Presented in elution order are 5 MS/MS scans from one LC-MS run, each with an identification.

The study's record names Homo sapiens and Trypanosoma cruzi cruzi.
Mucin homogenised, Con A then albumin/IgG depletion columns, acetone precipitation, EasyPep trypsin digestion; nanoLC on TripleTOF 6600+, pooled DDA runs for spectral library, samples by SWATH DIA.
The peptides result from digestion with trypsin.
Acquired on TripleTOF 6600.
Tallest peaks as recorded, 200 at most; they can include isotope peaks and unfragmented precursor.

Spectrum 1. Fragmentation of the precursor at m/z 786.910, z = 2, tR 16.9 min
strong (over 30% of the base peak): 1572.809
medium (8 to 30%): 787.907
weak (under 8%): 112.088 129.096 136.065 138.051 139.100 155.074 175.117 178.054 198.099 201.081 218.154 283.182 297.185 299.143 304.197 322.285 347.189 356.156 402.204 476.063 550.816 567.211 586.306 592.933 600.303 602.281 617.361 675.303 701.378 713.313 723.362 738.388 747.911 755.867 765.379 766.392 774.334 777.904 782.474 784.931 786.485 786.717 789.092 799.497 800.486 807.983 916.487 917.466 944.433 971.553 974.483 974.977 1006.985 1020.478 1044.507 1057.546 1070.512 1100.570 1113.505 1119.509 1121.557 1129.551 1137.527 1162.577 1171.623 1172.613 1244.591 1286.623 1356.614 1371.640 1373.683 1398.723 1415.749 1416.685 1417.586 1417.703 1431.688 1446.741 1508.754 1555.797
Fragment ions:
m/z 112.09: imm R-NH3
m/z 175.12: y(1)
m/z 402.20: b(4)
m/z 586.31: y(11)^2
m/z 602.28: b(6)
m/z 774.33: b(8)
m/z 777.90: precursor-H2O^2
m/z 782.47: y(7)-NH3
m/z 799.50: y(7)
m/z 944.43: b(10)
m/z 971.55: y(9)
m/z 1100.57: y(10)
m/z 1171.62: y(11)
m/z 1373.68: y(13)
m/z 1398.72: b(14)
Best match: KASDAEGDVAALNRR - high
PTMs: none; Formula: C63H109N23O24

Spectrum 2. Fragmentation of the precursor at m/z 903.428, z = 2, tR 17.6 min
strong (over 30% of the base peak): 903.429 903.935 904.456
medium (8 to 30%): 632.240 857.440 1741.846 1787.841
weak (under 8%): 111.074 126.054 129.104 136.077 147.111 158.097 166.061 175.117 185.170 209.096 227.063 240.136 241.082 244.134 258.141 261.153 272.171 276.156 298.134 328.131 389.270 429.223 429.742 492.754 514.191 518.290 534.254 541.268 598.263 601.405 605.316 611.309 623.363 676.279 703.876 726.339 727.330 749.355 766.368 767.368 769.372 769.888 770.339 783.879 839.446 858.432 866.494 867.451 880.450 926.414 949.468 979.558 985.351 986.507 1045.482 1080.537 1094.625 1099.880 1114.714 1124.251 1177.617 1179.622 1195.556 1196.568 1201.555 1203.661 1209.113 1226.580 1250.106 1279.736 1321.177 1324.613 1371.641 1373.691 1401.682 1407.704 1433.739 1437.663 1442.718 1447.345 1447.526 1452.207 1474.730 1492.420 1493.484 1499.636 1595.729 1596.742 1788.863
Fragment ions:
m/z 129.10: y(1)-H2O
m/z 147.11: y(1)
m/z 240.14: b(2)
m/z 258.14: y(2)-H2O
m/z 276.16: y(2)
m/z 518.29: y(4)
m/z 605.32: y(5)
m/z 611.31: b(5)
m/z 726.34: b(6)
m/z 727.33: y(12)^2
m/z 783.88: y(13)^2
m/z 880.45: y(7)
m/z 926.41: b(8)
m/z 1080.54: y(9)
m/z 1195.56: y(10)
m/z 1196.57: y(10) isotope
m/z 1201.56: b(10)
m/z 1324.61: y(11)
m/z 1401.68: b(12)
Best match: [Gln->pyro-Glu]-QKLEEDAEM[Oxidation]KSLEEK - very high
PTMs: cyclisation to pyroglutamate on the N-terminus and oxidation on M9; Formula: C75H124N18O31S

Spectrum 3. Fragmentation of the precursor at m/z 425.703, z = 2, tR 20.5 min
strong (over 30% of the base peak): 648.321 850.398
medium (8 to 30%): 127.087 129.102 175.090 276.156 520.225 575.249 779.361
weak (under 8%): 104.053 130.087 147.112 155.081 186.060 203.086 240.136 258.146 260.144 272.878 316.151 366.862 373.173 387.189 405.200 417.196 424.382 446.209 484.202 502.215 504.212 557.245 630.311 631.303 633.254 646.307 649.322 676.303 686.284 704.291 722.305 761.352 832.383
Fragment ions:
m/z 104.05: imm M
m/z 129.10: y(1)-H2O
m/z 130.09: y(1)-NH3
m/z 147.11: y(1)
m/z 175.09: a(2)
m/z 203.09: b(2)
m/z 258.15: y(2)-H2O
m/z 260.14: int MK
m/z 276.16: y(2)
m/z 316.15: y(5)-NH3^2
m/z 373.17: int KDE
m/z 387.19: y(3)-H2O
m/z 405.20: y(3)
m/z 446.21: b(4)
m/z 502.22: y(4)-H2O
m/z 504.21: int MKDE
m/z 520.23: y(4)
m/z 557.25: b(5)-H2O
m/z 575.25: b(5)
m/z 630.31: y(5)-H2O
m/z 648.32: y(5)
m/z 649.32: y(5) isotope
m/z 686.28: b(6)-H2O
m/z 704.29: b(6)
m/z 761.35: y(6)-H2O
m/z 779.36: y(6)
m/z 850.40: precursor
Best match: AMKDEEK - very high
PTMs: none; Formula: C34H59N9O14S

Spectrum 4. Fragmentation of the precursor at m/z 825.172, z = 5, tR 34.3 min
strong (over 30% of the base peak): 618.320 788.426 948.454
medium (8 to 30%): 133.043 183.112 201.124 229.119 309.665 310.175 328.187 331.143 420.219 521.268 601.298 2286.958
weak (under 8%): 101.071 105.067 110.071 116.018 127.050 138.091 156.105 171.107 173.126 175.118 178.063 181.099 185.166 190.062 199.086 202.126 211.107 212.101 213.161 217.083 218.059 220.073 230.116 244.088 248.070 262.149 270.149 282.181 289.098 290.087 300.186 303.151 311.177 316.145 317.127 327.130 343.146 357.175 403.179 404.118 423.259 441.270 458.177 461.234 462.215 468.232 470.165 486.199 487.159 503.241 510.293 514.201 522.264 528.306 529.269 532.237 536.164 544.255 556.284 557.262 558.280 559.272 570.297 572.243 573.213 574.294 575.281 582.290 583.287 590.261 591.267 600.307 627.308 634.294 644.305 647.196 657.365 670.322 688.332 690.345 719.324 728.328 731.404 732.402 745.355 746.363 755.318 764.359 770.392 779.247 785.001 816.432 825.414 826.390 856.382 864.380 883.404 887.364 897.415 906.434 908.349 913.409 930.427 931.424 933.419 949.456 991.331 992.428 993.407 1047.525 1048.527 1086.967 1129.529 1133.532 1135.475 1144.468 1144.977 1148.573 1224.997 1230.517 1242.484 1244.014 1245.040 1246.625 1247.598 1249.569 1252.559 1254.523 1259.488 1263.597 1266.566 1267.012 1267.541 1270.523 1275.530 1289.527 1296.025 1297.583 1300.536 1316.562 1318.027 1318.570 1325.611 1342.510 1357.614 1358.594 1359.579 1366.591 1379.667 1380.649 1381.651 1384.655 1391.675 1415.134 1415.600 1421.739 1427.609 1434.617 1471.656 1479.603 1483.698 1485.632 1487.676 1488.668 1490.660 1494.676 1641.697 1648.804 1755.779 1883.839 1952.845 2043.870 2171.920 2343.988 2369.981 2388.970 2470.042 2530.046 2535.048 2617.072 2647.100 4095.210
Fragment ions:
m/z 101.07: imm Q
m/z 110.07: imm H
m/z 133.04: imm C(cam)
m/z 175.12: y(1)
m/z 185.17: int VL-CO
m/z 190.06: int C[Carbamidomethyl]G-CO
m/z 201.12: a(2)
m/z 202.13: a(2) isotope
m/z 211.11: b(2)-H2O
m/z 213.16: int VL
m/z 217.08: int ES
m/z 218.06: int C[Carbamidomethyl]G
m/z 220.07: int SC[Carbamidomethyl]-CO
m/z 229.12: b(2)
m/z 248.07: int SC[Carbamidomethyl]
m/z 262.15: y(2)
m/z 289.10: int C[Carbamidomethyl]Q
m/z 309.67: y(6)^2
m/z 310.18: b(3)-H2O
m/z 311.18: b(3)-H2O isotope
m/z 317.13: int VC[Carbamidomethyl]G
m/z 328.19: b(3)
m/z 331.14: int C[Carbamidomethyl]GL
m/z 357.18: int PTGT
m/z 420.22: y(4)
m/z 423.26: b(4)-H2O
m/z 441.27: b(4)
m/z 510.29: b(5)-H2O
m/z 521.27: y(5)
m/z 528.31: b(5)
m/z 600.31: y(6)-H2O
m/z 601.30: y(6)-NH3
m/z 618.32: y(6)
m/z 670.32: b(6)-H2O
m/z 688.33: b(6)
m/z 731.40: y(7)
m/z 732.40: y(7) isotope
m/z 788.43: y(8)
m/z 931.42: y(9)-NH3
m/z 948.45: y(9)
m/z 949.46: y(9) isotope
m/z 1047.53: y(10)
m/z 1048.53: y(10) isotope
m/z 1133.53: b(21)-NH3^2
m/z 1148.57: y(11)
m/z 1263.60: y(12)
Best match: EVVLSC[Carbamidomethyl]PNGGSLTHTYTHIESC[Carbamidomethyl]QC[Carbamidomethyl]QDTVC[Carbamidomethyl]GLPTGTSR - high
PTMs: carbamidomethylation on C6, carbamidomethylation on C22, carbamidomethylation on C24 and carbamidomethylation on C29; Formula: C168H269N51O62S4

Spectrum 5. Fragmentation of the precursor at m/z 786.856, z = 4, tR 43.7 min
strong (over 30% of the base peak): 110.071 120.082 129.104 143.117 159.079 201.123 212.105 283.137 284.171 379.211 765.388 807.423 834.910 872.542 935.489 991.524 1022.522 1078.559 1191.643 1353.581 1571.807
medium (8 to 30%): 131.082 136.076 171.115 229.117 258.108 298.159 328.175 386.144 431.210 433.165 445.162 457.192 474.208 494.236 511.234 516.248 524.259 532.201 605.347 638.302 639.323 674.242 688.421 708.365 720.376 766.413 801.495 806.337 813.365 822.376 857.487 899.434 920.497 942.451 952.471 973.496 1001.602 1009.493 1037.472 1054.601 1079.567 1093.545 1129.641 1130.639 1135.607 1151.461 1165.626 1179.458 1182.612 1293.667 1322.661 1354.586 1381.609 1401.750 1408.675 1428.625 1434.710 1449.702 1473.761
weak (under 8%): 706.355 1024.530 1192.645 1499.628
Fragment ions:
m/z 120.08: imm F
m/z 201.12: a(2)
m/z 229.12: b(2)
m/z 379.21: y(3)
m/z 494.24: y(4)
m/z 708.37: y(6)
m/z 765.39: y(7)
m/z 834.91: y(16)^2
m/z 935.49: y(9)
m/z 1022.52: y(10)
m/z 1135.61: y(11)
m/z 1179.46: b(11)
m/z 1293.67: y(13)
Best match: EVVTSEDGSDC[Carbamidomethyl]PEAM[Oxidation]DLGTLSGIGTLDGFR - high
PTMs: carbamidomethylation on C11 and oxidation on M15; Formula: C129H206N34O53S2